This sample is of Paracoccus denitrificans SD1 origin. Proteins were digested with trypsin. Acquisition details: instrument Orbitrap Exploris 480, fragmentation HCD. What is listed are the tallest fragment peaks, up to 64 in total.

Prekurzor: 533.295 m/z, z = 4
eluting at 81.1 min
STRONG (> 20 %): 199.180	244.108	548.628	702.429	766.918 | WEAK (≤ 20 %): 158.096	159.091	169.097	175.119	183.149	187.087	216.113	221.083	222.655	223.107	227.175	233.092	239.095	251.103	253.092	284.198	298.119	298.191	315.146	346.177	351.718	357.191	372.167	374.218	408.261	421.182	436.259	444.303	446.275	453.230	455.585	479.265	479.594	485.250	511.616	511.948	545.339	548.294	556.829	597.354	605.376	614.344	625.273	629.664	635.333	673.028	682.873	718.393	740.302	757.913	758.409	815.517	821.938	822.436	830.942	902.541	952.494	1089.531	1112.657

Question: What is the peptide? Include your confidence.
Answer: {"ILGWQPAHDLQAGLADLRR": 0.99}

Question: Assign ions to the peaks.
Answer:
175.12  y1
444.30  y3
222.66  y3 2+
436.26  y8 2+
1112.66  y10
556.83  y10 2+
614.34  y11 2+
682.87  y12 2+
455.59  y12 3+
718.39  y13 2+
479.27  y13 3+
766.92  y14 2+
511.62  y14 3+
830.94  y15 2+
952.49  y17 2+
635.33  y17 3+
673.03  y18 3+
227.18  b2
284.20  b3
757.91  y14-H2O 2+
758.41  y14-NH3 2+
821.94  y15-H2O 2+
822.44  y15-NH3 2+
199.18  a2
169.10  internal PA
216.11  internal GW-CO
244.11  internal GW
253.09  internal HD
315.15  internal WQ
357.19  internal LGW
372.17  internal GWQ
421.18  internal PAHD
485.25  internal LGWQ
159.09  imm W
511.95  y14 3+ M+1